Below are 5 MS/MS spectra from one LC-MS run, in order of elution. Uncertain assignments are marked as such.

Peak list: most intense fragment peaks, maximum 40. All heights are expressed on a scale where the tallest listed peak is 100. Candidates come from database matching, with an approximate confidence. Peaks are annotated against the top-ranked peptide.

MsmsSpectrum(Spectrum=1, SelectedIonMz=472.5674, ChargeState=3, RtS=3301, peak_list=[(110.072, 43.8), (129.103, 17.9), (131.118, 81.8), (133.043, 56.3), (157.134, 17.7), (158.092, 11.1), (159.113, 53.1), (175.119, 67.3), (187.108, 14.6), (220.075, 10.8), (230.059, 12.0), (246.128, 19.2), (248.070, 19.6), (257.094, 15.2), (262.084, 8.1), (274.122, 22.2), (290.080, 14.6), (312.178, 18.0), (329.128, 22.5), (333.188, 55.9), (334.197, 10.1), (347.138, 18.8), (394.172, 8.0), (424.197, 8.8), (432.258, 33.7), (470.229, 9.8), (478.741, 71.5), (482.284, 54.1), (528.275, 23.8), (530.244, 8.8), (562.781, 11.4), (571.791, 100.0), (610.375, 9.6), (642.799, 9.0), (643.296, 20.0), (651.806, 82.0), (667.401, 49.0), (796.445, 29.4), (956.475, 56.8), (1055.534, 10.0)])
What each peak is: y1 +R (175.119), y2 +H (312.178), y4 +GL (482.284), y5 +K (610.375), y6 +G (667.401), y7 +E (796.445), y8 +C(cam) (956.475), y8++ (478.741), y9 +V (1055.534), y9++ (528.275), y10++ +S (571.791), y11++ +C(cam) (651.806), b2 +LC(cam) (274.122), y1-NH3 (158.092), y8-NH3++ (470.229), y10-H2O++ (562.781), y11-H2O++ (642.799), y11-NH3++ (643.296), a2 (246.128), int. SV-CO (159.113), int. SV (187.108), int. C(cam)S-CO (220.075), int. C(cam)S-H2O (230.059), int. C(cam)S (248.070), int. C(cam)E-CO (262.084), int. C(cam)E (290.080), int. C(cam)SV-H2O (329.128), int. C(cam)SV (347.138), H immonium (110.072), C(cam) immonium (133.043)
What it could be:
1) LC(cam)SVC(cam)EGKGLHR, probability 99%

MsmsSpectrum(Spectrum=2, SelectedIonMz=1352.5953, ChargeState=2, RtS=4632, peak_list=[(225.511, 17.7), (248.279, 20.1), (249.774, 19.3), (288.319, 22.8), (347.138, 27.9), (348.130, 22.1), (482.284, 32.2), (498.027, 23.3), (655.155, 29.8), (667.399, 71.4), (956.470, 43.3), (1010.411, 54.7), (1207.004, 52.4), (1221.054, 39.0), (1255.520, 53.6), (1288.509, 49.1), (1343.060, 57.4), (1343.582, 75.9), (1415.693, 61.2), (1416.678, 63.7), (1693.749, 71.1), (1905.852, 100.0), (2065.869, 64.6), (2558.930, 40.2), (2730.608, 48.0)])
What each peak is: y4 (482.284), y6 +GK (667.399), y8 +C(cam)E (956.470), y12 (1415.693), y14 +YD (1693.749), y16 +PD (1905.852), y17 +C(cam) (2065.869), b8 (1010.411), b10 +YD (1288.509), prec-NH3++ (1343.582), int. C(cam)SV (347.138)
What it could be:
1) YKC(cam)SVC(cam)PDYDLC(cam)SVC(cam)EGKGLHR at M+1, probability 90%

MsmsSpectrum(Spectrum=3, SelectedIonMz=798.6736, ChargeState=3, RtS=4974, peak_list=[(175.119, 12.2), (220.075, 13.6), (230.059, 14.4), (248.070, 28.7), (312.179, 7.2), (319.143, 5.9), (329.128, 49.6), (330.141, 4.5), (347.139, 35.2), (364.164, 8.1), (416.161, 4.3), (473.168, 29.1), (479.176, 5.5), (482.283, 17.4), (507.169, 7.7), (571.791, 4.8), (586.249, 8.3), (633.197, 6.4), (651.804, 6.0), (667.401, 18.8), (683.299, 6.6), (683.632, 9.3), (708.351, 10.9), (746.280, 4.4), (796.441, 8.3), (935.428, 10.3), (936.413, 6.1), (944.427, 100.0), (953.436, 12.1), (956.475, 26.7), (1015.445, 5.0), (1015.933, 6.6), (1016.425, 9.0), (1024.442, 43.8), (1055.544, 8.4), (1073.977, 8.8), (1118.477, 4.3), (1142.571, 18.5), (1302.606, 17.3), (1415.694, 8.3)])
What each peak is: y1 +R (175.119), y2 +H (312.179), y4 +GL (482.283), y6 +GK (667.401), y7 +E (796.441), y8 +C(cam) (956.475), y9 +V (1055.544), y10 +S (1142.571), y10++ (571.791), y11 +C(cam) (1302.606), y11++ (651.804), y12 +L (1415.694), y12++ (708.351), y16++ (944.427), y17++ +C(cam) (1024.442), y17+++ (683.299), y18++ +V (1073.977), b2 +C(cam)S (248.070), b3 +V (347.139), b4 +C(cam) (507.169), y16-H2O++ (935.428), y17-H2O++ (1015.445), y17-NH3++ (1015.933), b2-H2O (230.059), b3-H2O (329.128), a2 (220.075), a3 (319.143), a4 (479.176), int. PDYD(-h2o) (473.168), int. PDYD(-h2o)L (586.249), int. PDYD(-h2o)LC(cam) (746.280), y17+++ iso1 (683.632)
What it could be:
1) C(cam)SVC(cam)PDYD(-h2o)LC(cam)SVC(cam)EGKGLHR, probability 45%
2) C(cam)SVC(cam)PD(-h2o)YDLC(cam)SVC(cam)EGKGLHR, probability 45%
Positional isomers that this scan does not fully resolve.

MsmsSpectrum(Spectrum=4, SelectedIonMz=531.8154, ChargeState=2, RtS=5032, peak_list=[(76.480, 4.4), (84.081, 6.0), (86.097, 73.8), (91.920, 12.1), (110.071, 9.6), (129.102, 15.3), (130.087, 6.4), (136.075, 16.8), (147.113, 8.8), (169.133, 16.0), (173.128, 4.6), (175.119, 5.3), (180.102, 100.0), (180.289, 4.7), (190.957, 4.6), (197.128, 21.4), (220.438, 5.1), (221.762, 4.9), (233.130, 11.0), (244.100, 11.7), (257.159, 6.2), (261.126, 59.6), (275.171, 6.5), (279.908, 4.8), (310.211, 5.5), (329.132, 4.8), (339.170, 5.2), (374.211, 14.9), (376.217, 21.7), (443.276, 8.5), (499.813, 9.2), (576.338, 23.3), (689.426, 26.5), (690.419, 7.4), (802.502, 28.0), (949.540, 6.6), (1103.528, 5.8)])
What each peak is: y1 +K (147.113), y2 +Q (275.171), y3 +T (376.217), y5 +TV (576.338), y6 +L (689.426), y7 +I (802.502), y8 +M(ox) (949.540), b2 +LM(ox) (261.126), b3 +I (374.211), y1-H2O (129.102), y1-NH3 (130.087), y2-H2O (257.159), b2-CH4SO (197.128), b3-CH4SO (310.211), a2 (233.130), prec-CH4SO++ (499.813), K-NH3 immonium (84.081), L/I immonium (86.097)
What it could be:
1) LM(ox)ILTVTQK, probability 99%

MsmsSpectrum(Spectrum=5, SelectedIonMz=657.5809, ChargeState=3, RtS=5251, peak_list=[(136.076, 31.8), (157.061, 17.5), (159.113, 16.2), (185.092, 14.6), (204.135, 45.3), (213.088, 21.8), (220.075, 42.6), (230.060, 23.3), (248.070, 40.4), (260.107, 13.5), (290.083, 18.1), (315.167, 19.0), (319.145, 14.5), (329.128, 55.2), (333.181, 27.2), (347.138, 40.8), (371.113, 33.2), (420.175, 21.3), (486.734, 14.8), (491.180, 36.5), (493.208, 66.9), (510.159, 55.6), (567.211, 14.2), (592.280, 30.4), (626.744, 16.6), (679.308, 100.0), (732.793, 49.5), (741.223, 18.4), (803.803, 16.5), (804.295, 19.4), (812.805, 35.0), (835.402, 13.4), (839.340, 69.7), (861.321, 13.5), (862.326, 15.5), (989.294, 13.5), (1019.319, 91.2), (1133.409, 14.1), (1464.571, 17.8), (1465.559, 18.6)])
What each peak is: y2 +GK (204.135), y3 +E (333.181), y4 +C(cam) (493.208), y5 +V (592.280), y6 +S (679.308), y7 +C(cam) (839.340), y7++ (420.175), y12 (1464.571), y12++ (732.793), y13++ +C(cam) (812.805), b2 +C(cam)S (248.070), b3 +V (347.138), b6 +C(cam)PD(na) (741.223), b8 +YD (1019.319), y3-H2O (315.167), y13-H2O++ (803.803), y13-NH3++ (804.295), b2-H2O (230.060), b3-H2O (329.128), a2 (220.075), a3 (319.145), int. VC(cam) (260.107), int. C(cam)E (290.083), Y immonium (136.076)
What it could be:
1) C(cam)SVC(cam)PDYDLC(cam)SVC(cam)EGK with a sodium ion in place of a proton (+21.982 Da); the site is not settled, probability 90%

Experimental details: The sample material stems from Homo sapiens. Recorded for this sample: material: cell line lysate, R-catcher-enriched proteins; treatment: R-catcher pull-down (N-terminal arginylation binder); extract: whole-protein tryptic digest, high-pH RPLC fractionated; fraction: high-pH fraction 01. Digestion: trypsin. Acquired on Q Exactive with HCD.